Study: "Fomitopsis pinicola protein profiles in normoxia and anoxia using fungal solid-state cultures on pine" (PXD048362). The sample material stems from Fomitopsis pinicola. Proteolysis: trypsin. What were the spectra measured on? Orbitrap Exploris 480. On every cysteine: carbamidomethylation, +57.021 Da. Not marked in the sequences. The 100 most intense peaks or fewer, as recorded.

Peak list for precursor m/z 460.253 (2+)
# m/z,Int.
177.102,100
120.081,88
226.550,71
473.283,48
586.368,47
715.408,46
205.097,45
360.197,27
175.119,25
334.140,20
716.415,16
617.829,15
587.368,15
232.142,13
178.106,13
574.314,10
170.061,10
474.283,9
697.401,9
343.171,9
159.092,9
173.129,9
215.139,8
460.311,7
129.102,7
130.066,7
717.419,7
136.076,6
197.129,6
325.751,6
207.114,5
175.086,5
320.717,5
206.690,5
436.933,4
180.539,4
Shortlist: {"GFEIIQGR": "almost certain, 99%"}
Monoisotopic mass: 918.4923 Da
Explained intensity: 73%
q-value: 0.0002
Observed mass: 918.491 Da
Fragment matches: 120.081 is immonium F | 175.119 is y1 | 177.102 is a2 | 178.106 is a2 13C | 205.097 is b2 | 232.142 is y2 | 334.140 is b3 | 343.171 is y3-NH3 | 360.197 is y3 | 473.283 is y4 | 474.283 is y4 13C | 586.368 is y5 | 587.368 is y5 13C | 697.401 is y6-H2O | 715.408 is y6 | 716.415 is y6 13C | 717.419 is y6 13C2